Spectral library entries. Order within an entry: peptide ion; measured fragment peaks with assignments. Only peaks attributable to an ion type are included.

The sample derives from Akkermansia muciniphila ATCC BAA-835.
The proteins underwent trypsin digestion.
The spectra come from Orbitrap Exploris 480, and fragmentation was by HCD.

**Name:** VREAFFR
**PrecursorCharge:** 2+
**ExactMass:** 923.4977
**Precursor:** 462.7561
m/z,Intensity,label
112.087,19.33,R-NH3 immonium
120.081,73.41,F immonium
158.093,28.78,y1-NH3
175.119,84.96,y1
239.150,45.74,b2-NH3
256.176,16.35,b2
305.160,20.69,y2-NH3
454.242,50.96,precursor-NH3^2+
469.259,15.79,y3
540.293,47.15,y4
575.330,21.39,a5
603.325,78.74,b5
669.335,100.00,y5
722.401,54.26,a6
750.393,51.07,b6
808.411,49.59,y6-NH3
//
Match confidence: very strong, 99%

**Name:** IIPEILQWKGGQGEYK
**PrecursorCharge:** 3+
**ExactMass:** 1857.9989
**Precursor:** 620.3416
m/z,Intensity,label
101.071,5.06,Q immonium
129.102,35.84,y1-H2O
130.086,5.78,y1-NH3
136.076,10.68,Y immonium
147.113,12.66,y1
159.092,9.00,W immonium
199.108,24.00,int. PE-CO
199.181,100.00,a2
227.103,60.30,int. PE
227.176,27.37,b2
242.150,5.70,int. LQ
310.176,28.49,y2
340.187,44.46,int. IPE
355.234,5.20,int. ILQ
453.271,14.86,b4
496.239,6.50,y4
544.951,72.95,y14^3+
581.330,17.33,int. PEILQ
581.786,6.25,y10-H2O^2+
590.789,6.68,y10^2+
647.334,20.10,y11^2+
681.320,7.06,y6
703.876,37.50,y12^2+
738.342,57.67,y7
759.394,6.86,y13-H2O^2+
767.409,11.03,int. PEILQW
768.399,31.23,y13^2+
808.417,7.60,y14-NH3^2+
816.924,91.21,y14^2+
866.438,25.71,y8
1052.518,33.96,y9
1163.552,10.00,y10-NH3
1180.576,16.64,y10
1293.663,12.32,y11
//
Match confidence: very strong, 99%

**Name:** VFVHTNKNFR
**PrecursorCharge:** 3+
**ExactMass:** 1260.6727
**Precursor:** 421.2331
m/z,Intensity,label
110.071,53.71,H immonium
120.081,57.91,F immonium
175.119,19.29,y1
219.149,49.85,a2
237.134,24.73,int. VH
239.114,7.35,int. HT
247.145,14.21,b2
384.203,15.77,int. FVH
390.213,6.34,y6^2+
436.231,14.25,y3
449.736,61.38,y7-H2O^2+
458.741,100.00,y7^2+
499.271,22.88,y8-H2O^2+
508.276,31.25,y8^2+
572.806,12.77,y9-H2O^2+
573.300,14.34,y9-NH3^2+
581.809,60.21,y9^2+
678.368,28.93,y5
761.410,5.61,y6-H2O
762.392,8.93,y6-NH3
779.416,82.91,y6
916.471,24.74,y7
//
Match confidence: very strong, 99%